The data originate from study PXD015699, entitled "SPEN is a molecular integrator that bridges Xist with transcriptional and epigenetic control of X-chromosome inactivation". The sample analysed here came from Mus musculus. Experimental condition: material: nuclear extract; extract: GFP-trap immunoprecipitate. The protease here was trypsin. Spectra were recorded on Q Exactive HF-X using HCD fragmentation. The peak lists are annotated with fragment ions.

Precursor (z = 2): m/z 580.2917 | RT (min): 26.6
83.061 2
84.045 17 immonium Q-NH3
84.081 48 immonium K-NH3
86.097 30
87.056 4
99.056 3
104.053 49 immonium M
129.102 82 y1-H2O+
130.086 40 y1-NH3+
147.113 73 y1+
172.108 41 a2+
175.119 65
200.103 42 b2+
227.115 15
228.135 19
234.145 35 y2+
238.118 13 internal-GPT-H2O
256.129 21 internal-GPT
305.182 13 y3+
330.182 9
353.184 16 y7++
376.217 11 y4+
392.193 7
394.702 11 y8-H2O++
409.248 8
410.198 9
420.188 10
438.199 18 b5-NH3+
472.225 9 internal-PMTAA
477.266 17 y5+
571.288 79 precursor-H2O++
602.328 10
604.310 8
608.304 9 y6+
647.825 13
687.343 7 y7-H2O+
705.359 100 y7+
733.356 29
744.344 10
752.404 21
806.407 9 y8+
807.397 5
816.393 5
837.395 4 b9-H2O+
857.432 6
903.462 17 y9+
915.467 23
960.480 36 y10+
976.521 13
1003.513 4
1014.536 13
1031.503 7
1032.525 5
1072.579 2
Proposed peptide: QAGPTPMTAASK [confident, 99%]
Mass error: -1.3 ppm | Bonds covered: 10 of 11 | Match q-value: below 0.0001 | Protein: Death-inducer obliterator 1 (Dido1, Q8C9B9) | Residues: 612-623 | Organism: Mus musculus | Order not fixed by the main ion series: Q1-A2